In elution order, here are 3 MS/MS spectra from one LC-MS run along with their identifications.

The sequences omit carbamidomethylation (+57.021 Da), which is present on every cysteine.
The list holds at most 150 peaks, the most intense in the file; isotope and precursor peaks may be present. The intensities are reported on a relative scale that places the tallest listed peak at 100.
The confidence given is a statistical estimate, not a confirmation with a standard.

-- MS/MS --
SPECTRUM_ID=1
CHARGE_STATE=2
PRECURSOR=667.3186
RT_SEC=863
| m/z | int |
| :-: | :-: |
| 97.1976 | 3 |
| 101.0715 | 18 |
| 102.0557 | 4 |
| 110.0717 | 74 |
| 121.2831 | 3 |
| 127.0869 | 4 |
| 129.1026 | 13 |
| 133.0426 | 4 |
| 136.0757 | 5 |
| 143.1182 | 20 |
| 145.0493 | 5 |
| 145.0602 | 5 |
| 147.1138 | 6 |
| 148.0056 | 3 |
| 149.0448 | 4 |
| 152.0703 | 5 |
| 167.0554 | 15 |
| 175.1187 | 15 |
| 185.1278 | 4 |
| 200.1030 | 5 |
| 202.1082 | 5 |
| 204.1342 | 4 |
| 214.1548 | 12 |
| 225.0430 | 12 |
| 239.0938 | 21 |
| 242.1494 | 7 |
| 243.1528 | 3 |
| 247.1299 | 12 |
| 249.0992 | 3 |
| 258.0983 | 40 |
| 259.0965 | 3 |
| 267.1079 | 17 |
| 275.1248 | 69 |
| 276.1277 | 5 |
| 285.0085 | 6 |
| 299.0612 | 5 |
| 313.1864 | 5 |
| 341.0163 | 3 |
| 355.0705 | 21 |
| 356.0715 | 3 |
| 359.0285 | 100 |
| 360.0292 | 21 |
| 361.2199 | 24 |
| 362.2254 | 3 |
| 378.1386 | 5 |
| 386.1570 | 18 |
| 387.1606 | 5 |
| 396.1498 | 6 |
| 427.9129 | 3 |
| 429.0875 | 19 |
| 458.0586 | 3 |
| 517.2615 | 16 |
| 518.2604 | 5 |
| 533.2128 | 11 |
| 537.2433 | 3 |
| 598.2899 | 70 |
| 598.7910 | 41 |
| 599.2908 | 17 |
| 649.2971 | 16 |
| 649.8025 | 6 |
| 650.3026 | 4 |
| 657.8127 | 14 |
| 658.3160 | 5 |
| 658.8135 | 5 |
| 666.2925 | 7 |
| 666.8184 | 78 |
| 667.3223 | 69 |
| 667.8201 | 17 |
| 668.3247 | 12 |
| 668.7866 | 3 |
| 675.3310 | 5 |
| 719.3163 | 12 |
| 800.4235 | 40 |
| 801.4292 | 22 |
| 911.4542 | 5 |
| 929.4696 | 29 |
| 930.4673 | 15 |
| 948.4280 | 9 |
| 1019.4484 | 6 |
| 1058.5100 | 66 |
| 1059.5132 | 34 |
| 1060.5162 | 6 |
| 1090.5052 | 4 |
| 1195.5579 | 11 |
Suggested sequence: HHEEPLNDSVR isolated at M+1 (99%)
Intensity explained: 62%
Observed mass: 1332.623 Da (M+1 peak)
Peak annotations:
| m/z | ion |
|---|---|
| 175.1187 | y_1 |
| 361.2199 | y_3 |
| 800.4235 | y_7 |
| 929.4696 | y_8 |
| 1058.5100 | y_9 |
| 1195.5579 | y_10 |
| 598.2899 | y_10 2+ |
| 275.1248 | b_2 |
| 533.2128 | b_4 |
| 911.4542 | y_8-H2O |
| 386.1570 | b_3-H2O |
| 247.1299 | a_2 |
| 657.8127 | precursor-H2O 2+ |
| 666.8184 | precursor 2+ |
| 249.0992 | int. HE-H2O |
| 267.1079 | int. HE |
| 378.1386 | int. HEE-H2O |
| 396.1498 | int. HEE |
| 102.0557 | imm E |
| 110.0717 | imm H |
| 276.1277 | b_2 isotope |
| 362.2254 | y_3 isotope |
| 387.1606 | b_3-H2O isotope |
| 598.7910 | y_10 2+ isotope |
| 599.2908 | y_10 2+ 2nd isotope |
| 658.3160 | precursor-H2O 2+ isotope |
| 658.8135 | precursor-H2O 2+ 2nd isotope |
| 667.3223 | precursor 2+ isotope |
| 667.8201 | precursor 2+ 2nd isotope |
| 668.3247 | precursor 2+ 3rd isotope |
| 801.4292 | y_7 isotope |
| 930.4673 | y_8 isotope |
| 1059.5132 | y_9 isotope |
| 1060.5162 | y_9 2nd isotope |

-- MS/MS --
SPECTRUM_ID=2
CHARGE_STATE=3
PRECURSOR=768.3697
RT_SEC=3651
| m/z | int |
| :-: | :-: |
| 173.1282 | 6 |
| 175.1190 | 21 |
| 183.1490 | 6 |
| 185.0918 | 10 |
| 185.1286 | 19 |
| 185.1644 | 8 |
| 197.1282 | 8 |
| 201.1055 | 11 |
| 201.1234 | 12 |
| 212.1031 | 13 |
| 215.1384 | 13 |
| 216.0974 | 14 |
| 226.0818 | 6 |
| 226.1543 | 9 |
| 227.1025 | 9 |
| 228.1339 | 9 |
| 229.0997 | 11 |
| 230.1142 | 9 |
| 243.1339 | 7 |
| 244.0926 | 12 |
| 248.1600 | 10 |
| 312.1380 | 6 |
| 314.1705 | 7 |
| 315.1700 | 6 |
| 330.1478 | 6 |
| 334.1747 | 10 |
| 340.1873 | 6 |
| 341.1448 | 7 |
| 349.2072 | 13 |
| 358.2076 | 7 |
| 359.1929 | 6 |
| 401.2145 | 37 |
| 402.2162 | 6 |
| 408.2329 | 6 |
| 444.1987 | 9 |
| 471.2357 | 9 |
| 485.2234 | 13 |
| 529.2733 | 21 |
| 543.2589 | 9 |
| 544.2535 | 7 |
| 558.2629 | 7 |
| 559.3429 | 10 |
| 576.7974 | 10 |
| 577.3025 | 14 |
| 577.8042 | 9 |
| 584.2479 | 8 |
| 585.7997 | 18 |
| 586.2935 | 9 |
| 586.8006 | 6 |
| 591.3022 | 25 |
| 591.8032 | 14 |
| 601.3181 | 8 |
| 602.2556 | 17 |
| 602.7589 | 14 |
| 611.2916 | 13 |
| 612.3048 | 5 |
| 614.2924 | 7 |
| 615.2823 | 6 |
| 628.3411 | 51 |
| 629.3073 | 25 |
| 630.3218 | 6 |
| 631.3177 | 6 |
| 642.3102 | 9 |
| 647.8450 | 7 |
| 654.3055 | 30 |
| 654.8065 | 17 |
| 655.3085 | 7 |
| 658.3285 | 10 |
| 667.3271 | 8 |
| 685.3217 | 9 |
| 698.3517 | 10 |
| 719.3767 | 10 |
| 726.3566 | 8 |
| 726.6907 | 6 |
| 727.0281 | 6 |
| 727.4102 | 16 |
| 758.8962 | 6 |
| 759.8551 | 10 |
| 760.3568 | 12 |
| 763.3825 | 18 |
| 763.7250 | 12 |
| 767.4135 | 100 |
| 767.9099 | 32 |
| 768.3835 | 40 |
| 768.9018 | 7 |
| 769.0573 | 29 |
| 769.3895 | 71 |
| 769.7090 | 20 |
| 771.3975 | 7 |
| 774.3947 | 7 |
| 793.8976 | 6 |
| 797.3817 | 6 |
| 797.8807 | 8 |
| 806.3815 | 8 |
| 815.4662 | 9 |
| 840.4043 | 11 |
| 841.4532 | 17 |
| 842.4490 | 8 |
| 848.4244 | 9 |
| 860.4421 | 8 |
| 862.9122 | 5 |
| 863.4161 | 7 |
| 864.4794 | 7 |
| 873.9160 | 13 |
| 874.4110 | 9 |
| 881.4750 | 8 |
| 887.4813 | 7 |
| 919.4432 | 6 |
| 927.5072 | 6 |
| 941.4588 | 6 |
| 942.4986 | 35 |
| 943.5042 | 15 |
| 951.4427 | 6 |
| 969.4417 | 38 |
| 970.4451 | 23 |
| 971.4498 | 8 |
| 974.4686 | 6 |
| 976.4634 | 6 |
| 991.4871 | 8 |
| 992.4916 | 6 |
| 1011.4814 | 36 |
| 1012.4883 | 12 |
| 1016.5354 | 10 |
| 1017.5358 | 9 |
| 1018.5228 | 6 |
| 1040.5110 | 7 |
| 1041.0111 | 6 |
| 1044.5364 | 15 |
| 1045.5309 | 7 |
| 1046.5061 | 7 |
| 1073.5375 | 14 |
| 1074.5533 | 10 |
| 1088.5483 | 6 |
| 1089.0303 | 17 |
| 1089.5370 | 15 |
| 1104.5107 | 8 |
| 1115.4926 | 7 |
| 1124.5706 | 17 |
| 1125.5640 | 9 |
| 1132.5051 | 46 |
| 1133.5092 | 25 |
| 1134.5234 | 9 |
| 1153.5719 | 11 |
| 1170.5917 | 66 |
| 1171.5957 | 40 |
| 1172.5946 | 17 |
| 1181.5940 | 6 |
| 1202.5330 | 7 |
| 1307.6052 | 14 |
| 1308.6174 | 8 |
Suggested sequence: YGIHSAPNEYPMTNVVQPER isolated at M+1 (99%)
Intensity explained: 40%
Observed mass: 2302.087 Da (M+1 peak)
Peak annotations:
| m/z | ion |
|---|---|
| 175.1190 | y_1 |
| 401.2145 | y_3 |
| 529.2733 | y_4 |
| 628.3411 | y_5 |
| 727.4102 | y_6 |
| 841.4532 | y_7 |
| 942.4986 | y_8 |
| 1073.5375 | y_9 |
| 1170.5917 | y_10 |
| 585.7997 | y_10 2+ |
| 667.3271 | y_11 2+ |
| 334.1747 | b_3 |
| 471.2357 | b_4 |
| 558.2629 | b_5 |
| 629.3073 | b_6 |
| 726.3566 | b_7 |
| 840.4043 | b_8 |
| 969.4417 | b_9 |
| 485.2234 | b_9 2+ |
| 1132.5051 | b_10 |
| 615.2823 | b_11 2+ |
| 951.4427 | b_17 2+ |
| 1153.5719 | y_10-NH3 |
| 576.7974 | y_10-H2O 2+ |
| 658.3285 | y_11-H2O 2+ |
| 611.2916 | b_6-H2O |
| 1104.5107 | a_10 |
| 201.1055 | int. PM-CO |
| 212.1031 | int. PN |
| 216.0974 | int. TN |
| 226.0818 | int. NE-H2O |
| 227.1025 | int. PE |
| 228.1339 | int. VQ |
| 229.0997 | int. PM |
| 244.0926 | int. NE |
| 312.1380 | int. PMT-H2O |
| 330.1478 | int. PMT |
| 341.1448 | int. PNE |
| 543.2589 | int. PMTNV |
| 402.2162 | y_3 isotope |
| 577.3025 | y_10-H2O 2+ isotope |
| 577.8042 | y_10-H2O 2+ 2nd isotope |
| 842.4490 | y_7 isotope |
| 943.5042 | y_8 isotope |
| 970.4451 | b_9 isotope |
| 971.4498 | b_9 2nd isotope |
| 1133.5092 | b_10 isotope |
| 1171.5957 | y_10 isotope |
| 1172.5946 | y_10 2nd isotope |

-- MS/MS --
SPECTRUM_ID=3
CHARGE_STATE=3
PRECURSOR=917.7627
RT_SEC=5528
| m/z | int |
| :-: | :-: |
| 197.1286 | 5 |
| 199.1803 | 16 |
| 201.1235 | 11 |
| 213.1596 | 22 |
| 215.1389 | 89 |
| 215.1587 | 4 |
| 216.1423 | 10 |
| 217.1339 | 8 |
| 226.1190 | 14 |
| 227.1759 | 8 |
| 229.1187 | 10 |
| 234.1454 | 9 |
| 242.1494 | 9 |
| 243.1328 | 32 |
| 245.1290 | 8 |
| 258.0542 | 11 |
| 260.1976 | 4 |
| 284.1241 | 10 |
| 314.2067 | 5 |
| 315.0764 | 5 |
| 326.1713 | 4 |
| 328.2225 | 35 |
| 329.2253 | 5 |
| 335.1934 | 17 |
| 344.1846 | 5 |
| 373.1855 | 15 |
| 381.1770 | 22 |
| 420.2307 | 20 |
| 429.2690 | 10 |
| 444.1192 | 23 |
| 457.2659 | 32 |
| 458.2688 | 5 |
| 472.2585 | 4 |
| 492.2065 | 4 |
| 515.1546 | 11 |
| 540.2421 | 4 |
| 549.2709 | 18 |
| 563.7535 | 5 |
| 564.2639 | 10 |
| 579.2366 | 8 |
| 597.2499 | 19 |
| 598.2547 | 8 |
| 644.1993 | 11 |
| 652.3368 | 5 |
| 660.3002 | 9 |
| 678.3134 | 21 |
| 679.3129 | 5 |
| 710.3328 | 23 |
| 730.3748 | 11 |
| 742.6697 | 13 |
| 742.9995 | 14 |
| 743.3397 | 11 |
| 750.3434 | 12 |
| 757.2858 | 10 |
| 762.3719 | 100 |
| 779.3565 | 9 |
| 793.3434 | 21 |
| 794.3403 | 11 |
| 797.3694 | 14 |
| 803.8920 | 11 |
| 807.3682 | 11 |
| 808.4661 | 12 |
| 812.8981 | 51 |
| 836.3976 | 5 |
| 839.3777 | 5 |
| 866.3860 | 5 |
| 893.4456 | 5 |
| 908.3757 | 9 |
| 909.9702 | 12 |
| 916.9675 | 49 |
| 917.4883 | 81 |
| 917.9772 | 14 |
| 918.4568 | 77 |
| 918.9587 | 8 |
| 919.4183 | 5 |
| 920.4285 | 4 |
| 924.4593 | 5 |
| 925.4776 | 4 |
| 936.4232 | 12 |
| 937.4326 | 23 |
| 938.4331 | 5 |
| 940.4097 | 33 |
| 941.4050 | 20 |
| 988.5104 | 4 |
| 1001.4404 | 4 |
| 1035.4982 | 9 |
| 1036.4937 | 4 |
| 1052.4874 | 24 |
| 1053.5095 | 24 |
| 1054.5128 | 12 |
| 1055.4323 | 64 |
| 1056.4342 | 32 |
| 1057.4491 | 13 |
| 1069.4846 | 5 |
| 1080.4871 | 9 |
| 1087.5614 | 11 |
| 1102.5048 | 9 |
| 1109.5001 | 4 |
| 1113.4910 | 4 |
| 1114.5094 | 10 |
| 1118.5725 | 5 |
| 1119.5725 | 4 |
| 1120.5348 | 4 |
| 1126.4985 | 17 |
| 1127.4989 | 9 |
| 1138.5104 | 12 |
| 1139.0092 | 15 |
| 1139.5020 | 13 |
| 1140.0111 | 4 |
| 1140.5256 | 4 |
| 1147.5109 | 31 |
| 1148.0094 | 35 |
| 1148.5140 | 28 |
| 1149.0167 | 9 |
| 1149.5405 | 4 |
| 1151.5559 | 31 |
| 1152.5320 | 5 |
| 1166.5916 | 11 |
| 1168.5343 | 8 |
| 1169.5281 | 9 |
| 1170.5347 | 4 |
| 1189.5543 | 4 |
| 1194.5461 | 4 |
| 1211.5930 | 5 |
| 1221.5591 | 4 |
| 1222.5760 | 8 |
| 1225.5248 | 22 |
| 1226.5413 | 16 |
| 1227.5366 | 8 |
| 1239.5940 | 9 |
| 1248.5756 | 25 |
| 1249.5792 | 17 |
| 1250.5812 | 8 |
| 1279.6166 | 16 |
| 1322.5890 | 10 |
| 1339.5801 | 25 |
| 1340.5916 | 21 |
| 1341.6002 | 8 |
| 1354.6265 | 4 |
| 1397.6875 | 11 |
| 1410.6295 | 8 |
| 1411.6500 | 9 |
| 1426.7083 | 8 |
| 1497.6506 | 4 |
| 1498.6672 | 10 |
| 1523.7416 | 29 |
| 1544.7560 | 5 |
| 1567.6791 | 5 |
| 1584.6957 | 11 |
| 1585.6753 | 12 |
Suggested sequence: TLLEPPADSEISSANGLDFDEECIK isolated at M+1 (99%)
Intensity explained: 39%
Observed mass: 2750.266 Da (M+1 peak)
Peak annotations:
| m/z | ion |
|---|---|
| 260.1976 | y_2 |
| 420.2307 | y_3 |
| 549.2709 | y_4 |
| 678.3134 | y_5 |
| 793.3434 | y_6 |
| 940.4097 | y_7 |
| 1055.4323 | y_8 |
| 1168.5343 | y_9 |
| 1225.5248 | y_10 |
| 1339.5801 | y_11 |
| 1410.6295 | y_12 |
| 1497.6506 | y_13 |
| 1584.6957 | y_14 |
| 1147.5109 | y_21 2+ |
| 215.1389 | b_2 |
| 328.2225 | b_3 |
| 457.2659 | b_4 |
| 924.4593 | b_9 |
| 1053.5095 | b_10 |
| 1166.5916 | b_11 |
| 660.3002 | y_5-H2O |
| 1567.6791 | y_14-NH3 |
| 1138.5104 | y_21-H2O 2+ |
| 197.1286 | b_2-H2O |
| 1035.4982 | b_10-H2O |
| 429.2690 | a_4 |
| 284.1241 | int. PAD |
| 381.1770 | int. PPAD |
| 597.2499 | int. PPADSE |
| 216.1423 | b_2 isotope |
| 329.2253 | b_3 isotope |
| 458.2688 | b_4 isotope |
| 598.2547 | int. PPADSE isotope |
| 679.3129 | y_5 isotope |
| 794.3403 | y_6 isotope |
| 941.4050 | y_7 isotope |
| 1036.4937 | b_10-H2O isotope |
| 1054.5128 | b_10 isotope |
| 1056.4342 | y_8 isotope |
| 1139.0092 | y_21-H2O 2+ isotope |
| 1139.5020 | y_21-H2O 2+ 2nd isotope |
| 1140.0111 | y_21-H2O 2+ 3rd isotope |
| 1148.0094 | y_21 2+ isotope |
| 1148.5140 | y_21 2+ 2nd isotope |
| 1149.0167 | y_21 2+ 3rd isotope |
| 1169.5281 | y_9 isotope |
| 1170.5347 | y_9 2nd isotope |
| 1340.5916 | y_11 isotope |
| 1341.6002 | y_11 2nd isotope |

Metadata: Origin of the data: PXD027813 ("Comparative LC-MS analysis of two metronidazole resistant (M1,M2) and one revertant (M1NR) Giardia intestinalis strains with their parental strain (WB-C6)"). Organism(s): Giardia lamblia ATCC 50803. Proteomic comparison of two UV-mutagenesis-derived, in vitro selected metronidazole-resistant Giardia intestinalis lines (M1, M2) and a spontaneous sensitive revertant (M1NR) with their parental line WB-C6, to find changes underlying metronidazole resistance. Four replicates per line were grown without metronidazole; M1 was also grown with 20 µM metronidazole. The proteins had been digested by trypsin. Instrument used: Q Exactive Plus. Fragmentation used: HCD.